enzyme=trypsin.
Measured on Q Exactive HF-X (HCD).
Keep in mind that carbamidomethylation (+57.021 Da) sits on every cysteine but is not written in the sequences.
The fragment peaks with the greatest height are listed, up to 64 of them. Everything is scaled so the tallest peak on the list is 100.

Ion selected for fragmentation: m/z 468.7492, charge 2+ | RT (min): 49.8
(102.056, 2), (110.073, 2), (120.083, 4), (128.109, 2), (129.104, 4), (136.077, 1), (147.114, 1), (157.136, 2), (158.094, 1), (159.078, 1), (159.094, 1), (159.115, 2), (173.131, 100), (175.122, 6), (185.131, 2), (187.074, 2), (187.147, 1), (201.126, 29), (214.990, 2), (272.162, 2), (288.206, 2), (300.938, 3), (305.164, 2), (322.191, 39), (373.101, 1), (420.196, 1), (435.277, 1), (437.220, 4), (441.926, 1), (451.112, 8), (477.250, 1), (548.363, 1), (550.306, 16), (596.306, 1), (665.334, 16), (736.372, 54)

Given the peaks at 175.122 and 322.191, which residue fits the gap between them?
The residue matching the gap of 147.069 is phenylalanine (F), residue mass 147.068.

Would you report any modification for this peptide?
Negative.

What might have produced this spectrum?
SLADLDFR
Probability: 99%
Alternatives: none close

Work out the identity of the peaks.
120.083 = imm. F, 157.136 = int LA-CO, 158.094 = y1-NH3, 159.078 = int AD-CO, 173.131 = a2, 175.122 = y1, 185.131 = int LA, 187.074 = int AD, 201.126 = b2, 272.162 = b3, 305.164 = y2-NH3, 322.191 = y2, 420.196 = y3-NH3, 437.220 = y3, 550.306 = y4, 665.334 = y5, 736.372 = y6

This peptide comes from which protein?
TrkA family potassium uptake protein (RAK27_16575, A0AAW9K6M1, Carnobacterium maltaromaticum), residues 163 to 170.